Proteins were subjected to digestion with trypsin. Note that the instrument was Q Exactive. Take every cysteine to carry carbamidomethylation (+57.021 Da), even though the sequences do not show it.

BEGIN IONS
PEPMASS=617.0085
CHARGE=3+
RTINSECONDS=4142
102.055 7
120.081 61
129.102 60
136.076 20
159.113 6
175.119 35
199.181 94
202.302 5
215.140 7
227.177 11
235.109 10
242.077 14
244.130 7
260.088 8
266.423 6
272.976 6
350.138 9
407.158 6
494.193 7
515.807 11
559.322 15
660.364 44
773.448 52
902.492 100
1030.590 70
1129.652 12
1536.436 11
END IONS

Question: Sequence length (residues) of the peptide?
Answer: It has 17 residues.

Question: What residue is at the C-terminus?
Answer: Arginine, i.e. R.

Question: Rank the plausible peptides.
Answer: LLGSDFSVKEITAALER
Estimated confidence: 99%
Alternatives: none in contention

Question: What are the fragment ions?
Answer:
102.055 → immonium E
120.081 → immonium F
175.119 → y1
199.181 → a2
215.140 → int. IT
227.177 → b2
235.109 → int. FS
242.077 → int. GSD-H2O
244.130 → int. TAA
260.088 → int. GSD
350.138 → int. SDF
407.158 → int. GSDF
515.807 → y9 2+
559.322 → y5
660.364 → y6
773.448 → y7
902.492 → y8
1030.590 → y9
1129.652 → y10

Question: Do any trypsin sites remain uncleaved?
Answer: After K9; 1 in total.